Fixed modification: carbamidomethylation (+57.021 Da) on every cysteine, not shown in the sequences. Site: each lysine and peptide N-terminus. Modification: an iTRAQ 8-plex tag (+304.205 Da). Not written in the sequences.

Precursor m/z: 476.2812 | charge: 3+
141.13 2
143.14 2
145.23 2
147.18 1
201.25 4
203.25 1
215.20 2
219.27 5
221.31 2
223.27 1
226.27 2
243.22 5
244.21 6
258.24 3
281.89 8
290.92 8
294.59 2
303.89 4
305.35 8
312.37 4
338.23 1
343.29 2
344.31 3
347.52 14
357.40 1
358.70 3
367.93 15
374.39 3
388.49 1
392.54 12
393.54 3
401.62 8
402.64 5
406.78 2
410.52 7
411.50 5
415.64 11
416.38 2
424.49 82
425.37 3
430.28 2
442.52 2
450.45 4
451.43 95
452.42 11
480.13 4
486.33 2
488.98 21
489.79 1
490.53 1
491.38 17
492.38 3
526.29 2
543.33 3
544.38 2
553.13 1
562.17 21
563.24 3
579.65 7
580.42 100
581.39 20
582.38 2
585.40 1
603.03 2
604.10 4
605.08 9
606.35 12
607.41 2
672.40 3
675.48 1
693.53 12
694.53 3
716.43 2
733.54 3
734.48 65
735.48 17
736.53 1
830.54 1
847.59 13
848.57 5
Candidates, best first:
* SVDQLEK - firm, 99%
Mods: only the fixed ones; Cleavages seen: 5 of 6; Neutral mass: 1425.822 Da
Ion assignments: 226.27 = y1²⁺, 347.52 = y3²⁺, 367.93 = b4²⁺, 424.49 = b5²⁺, 451.43 = y1, 452.42 = y1+i, 488.98 = b6²⁺, 491.38 = b2, 492.38 = b2+i, 580.42 = y2, 581.39 = y2+i, 606.35 = b3, 607.41 = b3+i, 693.53 = y3, 694.53 = y3+i, 734.48 = b4, 735.48 = b4+i, 847.59 = b5, 848.57 = b5+i

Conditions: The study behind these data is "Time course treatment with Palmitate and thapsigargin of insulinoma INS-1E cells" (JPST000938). The origin of the sample is Rattus rattus. Experimental condition: material: INS-1E insulinoma cells; strain: INS-1E. The proteins underwent trypsin digestion. Which instrument and fragmentation? LTQ Orbitrap Velos and CID. Fragment tolerance: 0.5 m/z.